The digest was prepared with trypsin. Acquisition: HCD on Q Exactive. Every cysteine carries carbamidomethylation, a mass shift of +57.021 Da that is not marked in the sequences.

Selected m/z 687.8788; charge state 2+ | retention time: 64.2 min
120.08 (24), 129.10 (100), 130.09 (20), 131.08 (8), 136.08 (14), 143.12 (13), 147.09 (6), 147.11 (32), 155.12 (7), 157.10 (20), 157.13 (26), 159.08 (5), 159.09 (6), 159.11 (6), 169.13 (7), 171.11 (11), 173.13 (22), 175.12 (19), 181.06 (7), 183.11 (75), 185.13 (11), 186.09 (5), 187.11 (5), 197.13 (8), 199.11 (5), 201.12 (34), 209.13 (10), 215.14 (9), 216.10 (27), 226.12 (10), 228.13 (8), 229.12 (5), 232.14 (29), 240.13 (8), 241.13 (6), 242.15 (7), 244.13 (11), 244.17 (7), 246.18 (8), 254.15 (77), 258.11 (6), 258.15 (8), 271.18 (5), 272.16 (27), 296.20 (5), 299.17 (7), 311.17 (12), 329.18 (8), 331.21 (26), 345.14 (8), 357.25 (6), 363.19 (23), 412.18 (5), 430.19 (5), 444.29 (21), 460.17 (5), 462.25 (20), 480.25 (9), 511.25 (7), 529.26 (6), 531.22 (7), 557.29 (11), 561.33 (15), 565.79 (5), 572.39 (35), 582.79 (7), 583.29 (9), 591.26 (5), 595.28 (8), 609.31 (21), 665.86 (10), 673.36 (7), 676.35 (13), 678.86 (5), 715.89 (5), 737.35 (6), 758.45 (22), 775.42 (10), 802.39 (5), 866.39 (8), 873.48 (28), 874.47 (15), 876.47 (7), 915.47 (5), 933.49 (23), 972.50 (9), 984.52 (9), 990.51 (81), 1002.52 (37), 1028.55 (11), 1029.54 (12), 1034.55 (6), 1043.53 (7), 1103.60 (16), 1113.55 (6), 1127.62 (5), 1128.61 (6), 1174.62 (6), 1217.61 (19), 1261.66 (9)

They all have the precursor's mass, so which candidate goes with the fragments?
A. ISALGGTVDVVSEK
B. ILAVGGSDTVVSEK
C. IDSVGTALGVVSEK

ISALGGTVDVVSEK, option A. Per candidate, the matched b and y ions number 14 for A, 5 for B and 6 for C.

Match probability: 99%
Ion assignments: 129.10: y1-H2O | 990.51: y10 | 254.15: b3-H2O | 183.11: b2-H2O | 201.12: b2 | 147.11: y1 | 216.10: int(GGT) | 272.16: b3 | 363.19: y3 | 933.49: y9 | 173.13: a2 | 462.25: y4 | 130.09: y1-NH3 | 1103.60: y11 | 561.33: y5 | 676.35: y6 | 775.42: y7 | 1261.66: y13 | 972.50: y10-H2O | 228.13: int(LGG) | 329.18: int(SALG) | 258.15: y2-H2O | 299.17: int(ALGG) | 244.17: a3 | 242.15: int(ALG) | 876.47: y8 | 1174.62: y12 | 915.47: y9-H2O
Further peaks fit a co-eluting peptide: GLVGAIEAADSM[+15.9949]VK/2 at m/z 688.86, with 171.11: b2 | 246.18: y2 | 480.25: y4 | 595.28: y5 | 737.35: y7 | 866.39: y8